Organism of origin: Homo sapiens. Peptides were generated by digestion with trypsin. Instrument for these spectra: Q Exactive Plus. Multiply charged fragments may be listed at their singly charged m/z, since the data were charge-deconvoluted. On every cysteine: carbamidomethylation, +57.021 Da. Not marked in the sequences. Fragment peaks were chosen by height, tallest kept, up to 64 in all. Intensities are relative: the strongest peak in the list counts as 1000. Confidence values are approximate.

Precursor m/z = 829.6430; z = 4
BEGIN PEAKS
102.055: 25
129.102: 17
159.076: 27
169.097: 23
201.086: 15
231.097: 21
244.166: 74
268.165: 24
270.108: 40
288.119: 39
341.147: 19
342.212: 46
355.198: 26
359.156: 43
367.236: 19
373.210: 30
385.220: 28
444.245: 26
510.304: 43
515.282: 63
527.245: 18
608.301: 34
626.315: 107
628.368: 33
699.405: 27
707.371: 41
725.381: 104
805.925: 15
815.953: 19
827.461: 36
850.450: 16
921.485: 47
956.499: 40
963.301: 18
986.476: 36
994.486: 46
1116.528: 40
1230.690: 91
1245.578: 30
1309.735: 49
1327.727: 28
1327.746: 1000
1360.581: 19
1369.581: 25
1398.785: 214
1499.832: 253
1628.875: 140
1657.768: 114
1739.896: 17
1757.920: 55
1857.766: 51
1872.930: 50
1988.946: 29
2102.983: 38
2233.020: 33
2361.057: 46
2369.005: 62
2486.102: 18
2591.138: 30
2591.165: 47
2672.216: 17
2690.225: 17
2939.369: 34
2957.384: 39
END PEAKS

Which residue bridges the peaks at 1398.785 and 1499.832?
For a gap of 101.047, the match is threonine (T), with residue mass 101.048.

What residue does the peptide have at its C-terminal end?
K, that is, lysine.

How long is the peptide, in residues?
The peptide is 31 residues long.

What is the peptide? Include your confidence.
GTEAPAVVTEEEDDDEETAPPVIAPRPDHTK
Match confidence: 99%
Lower-ranked matches: none close

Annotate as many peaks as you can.
102.055  Imm-E
129.102  y1-H2O
159.076  b2
169.097  AP internal
201.086  EA internal
231.097  TE internal
268.165  PAV internal
270.108  b3-H2O
288.119  b3
341.147  b4-H2O
359.156  b4
367.236  PAVV internal
385.220  y3
527.245  b6
608.301  b7-H2O
626.315  b7
707.371  b8-H2O
725.381  b8
805.925  y15-H2O^2
850.450  y7
921.485  y8
986.476  y27^3
994.486  y18^2
1116.528  y20^2
1230.690  y11
1245.578  y22^2
1309.735  y12-H2O
1327.746  y12
1398.785  y13
1499.832  y14
1628.875  y15
1739.896  y16-H2O
1757.920  y16
1872.930  y17
2102.983  y19
2361.057  y21
2591.165  y23
2672.216  y24-H2O
2690.225  y24
2939.369  y27-H2O
2957.384  y27

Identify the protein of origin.
Serine/threonine-protein kinase PAK 2 (PAK2, Q13177), residues 161 to 191.

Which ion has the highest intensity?
The ion observed at m/z 1327.746 is y12. It represents the last 12 residues (PPVIAPRPDHTK), charge 1+.

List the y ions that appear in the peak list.
y3, y7, y8, y11, y12, y13, y14, y15, y16, y17, y18, y19, y20, y21, y22, y23, y24 and y27.